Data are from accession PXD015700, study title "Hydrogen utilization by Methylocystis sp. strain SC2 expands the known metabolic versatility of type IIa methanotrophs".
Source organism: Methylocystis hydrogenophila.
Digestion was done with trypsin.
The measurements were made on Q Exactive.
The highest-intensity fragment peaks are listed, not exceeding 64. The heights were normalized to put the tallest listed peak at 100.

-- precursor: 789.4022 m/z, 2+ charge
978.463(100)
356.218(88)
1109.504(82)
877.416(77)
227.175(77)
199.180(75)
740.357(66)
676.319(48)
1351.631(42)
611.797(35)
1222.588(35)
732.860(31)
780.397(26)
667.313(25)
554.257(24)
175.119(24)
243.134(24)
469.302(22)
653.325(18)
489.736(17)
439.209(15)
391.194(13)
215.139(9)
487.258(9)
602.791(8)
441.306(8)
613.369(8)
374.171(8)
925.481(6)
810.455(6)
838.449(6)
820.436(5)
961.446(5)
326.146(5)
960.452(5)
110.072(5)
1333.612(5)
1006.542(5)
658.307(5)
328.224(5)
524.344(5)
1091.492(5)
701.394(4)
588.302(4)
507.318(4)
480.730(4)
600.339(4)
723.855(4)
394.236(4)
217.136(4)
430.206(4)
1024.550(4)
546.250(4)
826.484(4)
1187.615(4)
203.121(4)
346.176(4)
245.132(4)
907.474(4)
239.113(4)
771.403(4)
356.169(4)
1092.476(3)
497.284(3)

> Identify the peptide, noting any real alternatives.
LLELMTHSVYSER
Posterior probability: 99%

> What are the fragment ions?
175.119: y(1)
391.194: y(3)
554.257: y(4)
653.325: y(5)
740.357: y(6)
877.416: y(7)
439.209: y(7)²⁺
978.463: y(8)
489.736: y(8)²⁺
1109.504: y(9)
1222.588: y(10)
611.797: y(10)²⁺
1351.631: y(11)
676.319: y(11)²⁺
732.860: y(12)²⁺
227.175: b(2)
356.218: b(3)
469.302: b(4)
600.339: b(5)
701.394: b(6)
838.449: b(7)
925.481: b(8)
1024.550: b(9)
1187.615: b(10)
374.171: y(3)-NH3
430.206: y(7)-H2O²⁺
960.452: y(8)-H2O
961.446: y(8)-NH3
480.730: y(8)-H2O²⁺
1091.492: y(9)-H2O
1092.476: y(9)-NH3
546.250: y(9)-H2O²⁺
602.791: y(10)-H2O²⁺
1333.612: y(11)-H2O
667.313: y(11)-H2O²⁺
723.855: y(12)-H2O²⁺
820.436: b(7)-H2O
907.474: b(8)-H2O
1006.542: b(9)-H2O
199.180: a(2)
328.224: a(3)
441.306: a(4)
810.455: a(7)
780.397: parent-H2O²⁺
215.139: LE-CO internal
217.136: LM-CO internal
239.113: TH internal
243.134: LE internal
245.132: LM internal
326.146: THS internal
487.258: LELM internal
110.072: imm(H)

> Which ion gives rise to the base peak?
It is y(8) at m/z 978.463: the last 8 residues (THSVYSER), charge 1+.

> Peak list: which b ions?
b2, b3, b4, b5, b6, b7, b8, b9 and b10.

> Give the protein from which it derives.
Chaperone protein HtpG (htpG, A0A9W6LR24, Methylocystis echinoides), residues 24 to 36; number of other genes with the same peptide: 1.

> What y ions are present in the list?
y1, y3, y4, y5, y6, y7, y8, y9, y10, y11 and y12.